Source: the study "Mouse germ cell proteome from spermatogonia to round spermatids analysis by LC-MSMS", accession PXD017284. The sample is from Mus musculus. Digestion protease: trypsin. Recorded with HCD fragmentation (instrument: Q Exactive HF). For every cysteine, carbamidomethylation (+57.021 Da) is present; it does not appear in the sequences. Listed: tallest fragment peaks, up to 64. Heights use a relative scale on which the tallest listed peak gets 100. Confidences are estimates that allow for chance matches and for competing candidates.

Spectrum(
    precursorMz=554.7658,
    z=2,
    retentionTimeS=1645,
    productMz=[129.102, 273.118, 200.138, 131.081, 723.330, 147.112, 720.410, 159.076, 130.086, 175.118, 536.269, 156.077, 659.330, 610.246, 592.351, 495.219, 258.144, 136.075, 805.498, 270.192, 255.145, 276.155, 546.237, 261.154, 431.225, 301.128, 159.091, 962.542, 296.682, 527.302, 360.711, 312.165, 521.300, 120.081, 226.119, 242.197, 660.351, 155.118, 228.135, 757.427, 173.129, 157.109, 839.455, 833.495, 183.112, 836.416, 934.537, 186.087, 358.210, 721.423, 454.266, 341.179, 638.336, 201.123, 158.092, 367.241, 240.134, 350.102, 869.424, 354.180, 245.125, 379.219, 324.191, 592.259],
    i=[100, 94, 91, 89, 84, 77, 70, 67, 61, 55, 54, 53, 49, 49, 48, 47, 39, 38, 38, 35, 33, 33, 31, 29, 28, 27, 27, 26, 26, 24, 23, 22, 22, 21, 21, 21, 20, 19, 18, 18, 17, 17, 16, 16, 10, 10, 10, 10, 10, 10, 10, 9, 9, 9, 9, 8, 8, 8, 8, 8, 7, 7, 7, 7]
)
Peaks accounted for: 129.102 is y(1)-H2O+; 130.086 is y(1)-NH3+; 131.081 is a(2)+; 147.112 is y(1)+; 159.076 is b(2)+; 245.125 is a(3)+; 261.154 is y(2)+; 273.118 is b(3)+; 350.102 is DSM(+15.99) internal; 431.225 is y(4)-CH4SO+; 495.219 is y(4)+; 610.246 is y(5)+; 659.330 is y(6)-CH4SO+; 723.330 is y(6)+; 836.416 is y(7)+
Candidate: SANILDSM(+15.99)NK
Reliability: 99%
Elemental formula: C44H77N13O18S
Monoisotopic mass: 1107.5230 Da
Precursor mass error: -5.4 ppm
Share of listed intensity explained: 41%
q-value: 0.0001
Source protein: WD repeat and HMG-box DNA-binding protein 1 (Wdhd1, P59328)
Position in protein: 923-932
Protein's organism: Mus musculus